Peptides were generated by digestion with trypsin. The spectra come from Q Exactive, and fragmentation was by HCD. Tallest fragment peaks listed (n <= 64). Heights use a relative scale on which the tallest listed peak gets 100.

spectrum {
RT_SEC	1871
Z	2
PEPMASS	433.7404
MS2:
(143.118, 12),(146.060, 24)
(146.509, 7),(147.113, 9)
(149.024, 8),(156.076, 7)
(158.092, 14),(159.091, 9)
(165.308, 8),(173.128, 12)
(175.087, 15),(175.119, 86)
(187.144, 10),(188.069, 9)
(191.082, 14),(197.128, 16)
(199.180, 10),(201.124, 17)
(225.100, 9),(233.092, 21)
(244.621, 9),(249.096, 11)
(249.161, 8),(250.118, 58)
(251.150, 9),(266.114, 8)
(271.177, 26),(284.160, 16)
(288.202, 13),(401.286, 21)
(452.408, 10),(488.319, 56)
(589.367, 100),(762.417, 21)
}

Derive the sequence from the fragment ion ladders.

Precursor record: m/z 433.7404 | charge 2+ | neutral mass 865.466 Da.

y series read C-terminus first; origin at water plus a proton (19.018):
y1 175.119: +156.101 = R
y2 288.202: +113.083 = L/I
y3 401.286: +113.084 = L/I
y4 488.319: +87.033 = S
y5 589.367: +101.048 = T
From the final y ion to the full peptide (MH+): 277.11 = a gap that fits N + Y (order open)

Sequence with mass gaps: <gap 277.11>TSLLR. Any L could be I.

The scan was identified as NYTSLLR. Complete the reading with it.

NY weighs 277.106, for the gap of 277.11.
Calculated mass 865.466 Da; observed 865.466 Da.

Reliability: secure, 99%
Peak identities:
  158.092 y1-NH3
  173.128 int(SL-CO)
  175.119 y1
  201.124 int(SL)
  250.118 a2
  271.177 y2-NH3
  288.202 y2
  401.286 y3
  488.319 y4
  589.367 y5